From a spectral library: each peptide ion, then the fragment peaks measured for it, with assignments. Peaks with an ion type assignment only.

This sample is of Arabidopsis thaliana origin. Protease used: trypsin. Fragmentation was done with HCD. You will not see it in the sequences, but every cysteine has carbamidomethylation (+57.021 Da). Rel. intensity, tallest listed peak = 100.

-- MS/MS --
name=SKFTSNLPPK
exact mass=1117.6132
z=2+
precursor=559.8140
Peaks
120.08/3 Imm-F, 129.10/100 y1-18, 130.09/3 y1-17, 147.11/8 y1, 198.12/4 b2-18, 216.13/17 b2, 226.15/8 y2-18, 244.17/27 y2, 323.21/4 y3-18, 341.22/60 y3
345.19/4 b3-18, 363.20/2 b3, 454.30/3 y4, 756.42/8 y7, 903.49/10 y8
Confidence in the match: 99%

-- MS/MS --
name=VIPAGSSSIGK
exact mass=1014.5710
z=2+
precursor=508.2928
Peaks
129.10/50 y1-18, 130.09/14 y1-17, 141.10/69 int(PA-28), 147.11/22 y1, 169.10/42 int(PA), 185.16/88 a2, 186.12/14 y2-18, 204.13/42 y2, 213.16/16 b2, 226.12/17 int(PAG)
313.15/10 int(PAGS), 317.22/14 y3, 402.22/56 y9(2+), 404.25/11 y4, 491.28/13 y5, 578.31/10 y6, 635.33/94 y7, 688.36/8 y8-18, 706.37/100 y8, 803.42/39 y9
Confidence in the match: 99%

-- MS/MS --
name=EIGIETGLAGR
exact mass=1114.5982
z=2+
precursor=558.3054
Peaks
129.07/19 int(AG), 143.12/53 int(IG-28), 157.11/3 y1-18, 158.09/13 y1-17, 171.11/15 int(IG), 175.12/17 y1, 215.14/100 a2, 225.12/38 b2-18, 232.14/15 y2, 243.13/13 b2
272.16/3 a3, 282.15/14 b3-18, 286.15/5 y3-17, 300.16/13 b3, 303.18/16 y3, 395.23/3 b4-18, 416.27/9 y4, 473.28/32 y5, 574.33/74 y6, 685.36/25 y7-18
703.37/76 y7, 873.48/57 y9
Confidence in the match: 99%